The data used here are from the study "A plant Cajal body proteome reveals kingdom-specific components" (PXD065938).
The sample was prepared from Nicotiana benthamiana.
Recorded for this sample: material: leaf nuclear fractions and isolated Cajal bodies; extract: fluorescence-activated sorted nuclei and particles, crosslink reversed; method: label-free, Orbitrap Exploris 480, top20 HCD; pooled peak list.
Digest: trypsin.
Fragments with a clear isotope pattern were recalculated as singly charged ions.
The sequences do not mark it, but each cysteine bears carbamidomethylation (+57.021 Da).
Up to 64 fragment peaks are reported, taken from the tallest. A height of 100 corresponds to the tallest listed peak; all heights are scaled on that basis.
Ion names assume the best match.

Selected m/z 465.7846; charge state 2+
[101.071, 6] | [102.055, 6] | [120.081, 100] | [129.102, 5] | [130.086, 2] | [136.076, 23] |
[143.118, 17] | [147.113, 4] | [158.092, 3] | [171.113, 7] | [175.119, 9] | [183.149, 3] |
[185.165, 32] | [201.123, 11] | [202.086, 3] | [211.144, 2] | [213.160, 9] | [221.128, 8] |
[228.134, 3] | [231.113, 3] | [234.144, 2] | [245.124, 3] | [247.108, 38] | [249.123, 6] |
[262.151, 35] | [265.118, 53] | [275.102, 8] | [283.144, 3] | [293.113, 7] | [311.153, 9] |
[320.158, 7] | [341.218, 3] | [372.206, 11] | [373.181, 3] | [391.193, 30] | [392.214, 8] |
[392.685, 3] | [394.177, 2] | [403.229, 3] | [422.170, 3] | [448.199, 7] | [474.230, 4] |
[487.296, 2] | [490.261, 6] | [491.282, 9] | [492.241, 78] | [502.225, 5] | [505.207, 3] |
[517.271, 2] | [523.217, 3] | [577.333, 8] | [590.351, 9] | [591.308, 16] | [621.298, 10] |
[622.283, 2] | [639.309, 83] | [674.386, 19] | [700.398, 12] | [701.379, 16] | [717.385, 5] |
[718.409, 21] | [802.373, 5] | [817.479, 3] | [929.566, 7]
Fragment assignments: {"imm Q": 101.071, "y1-H2O": 129.102, "y1-NH3": 130.086, "y1": 147.113, "a2": 185.165, "b2": 213.160, "y2": 234.144, "b3": 341.218, "y4": 392.214, "y5": 491.282, "y6": 590.351, "y7-H2O": 700.398, "y7-NH3": 701.379, "y7": 718.409, "y8": 817.479}
Best candidate: LVQVVGTSK [firm, 99%]
Modified residues: none
Share of listed intensity explained: 17%
Cleavages seen: 7 of 8
Measured neutral mass: 929.555 Da
Order not shown by the fragments: G6-T7